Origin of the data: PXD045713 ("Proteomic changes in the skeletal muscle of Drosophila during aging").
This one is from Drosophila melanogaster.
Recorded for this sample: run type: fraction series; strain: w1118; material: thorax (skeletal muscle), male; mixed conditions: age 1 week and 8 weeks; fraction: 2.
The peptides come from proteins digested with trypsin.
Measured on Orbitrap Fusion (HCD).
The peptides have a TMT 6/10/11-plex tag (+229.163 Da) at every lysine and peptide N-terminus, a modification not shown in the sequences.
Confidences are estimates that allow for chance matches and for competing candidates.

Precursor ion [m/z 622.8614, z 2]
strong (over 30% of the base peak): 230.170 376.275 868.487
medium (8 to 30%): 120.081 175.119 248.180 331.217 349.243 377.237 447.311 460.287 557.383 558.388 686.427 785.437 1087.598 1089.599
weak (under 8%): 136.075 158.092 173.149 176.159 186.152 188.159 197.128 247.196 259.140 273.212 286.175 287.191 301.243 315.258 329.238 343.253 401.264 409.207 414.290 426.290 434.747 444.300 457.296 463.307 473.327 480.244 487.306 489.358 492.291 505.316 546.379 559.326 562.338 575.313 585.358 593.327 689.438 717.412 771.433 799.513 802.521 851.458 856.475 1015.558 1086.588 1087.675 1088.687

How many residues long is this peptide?
The peptide is 9 residues long.

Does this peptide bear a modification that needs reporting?
No modification to report.

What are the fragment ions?
y1 +R 175.119, y4 +AIT 460.287, y5 +D 575.313, y7 +PV 771.433, y8 +P 868.487, y8++ 434.747, b1 +F 377.237, b5 785.437, b6 +A 856.475, y1-NH3 158.092, y2-NH3 259.140, y8-NH3 851.458, a1 349.243, internal-AIT 286.175, internal-PPVD 409.207, internal-PPVDA 480.244, internal-PPVDAI 593.327, imm(F) 120.081, tag ion 230.170

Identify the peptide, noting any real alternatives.
FPPVDAITR (confident)

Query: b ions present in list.
b1, b5 and b6.

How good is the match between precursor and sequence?
The error is -3.6 ppm relative to the theoretical m/z of 622.8637.

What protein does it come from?
Dynactin subunit 1 (DCTN1-p150, P13496), residues 658 to 666.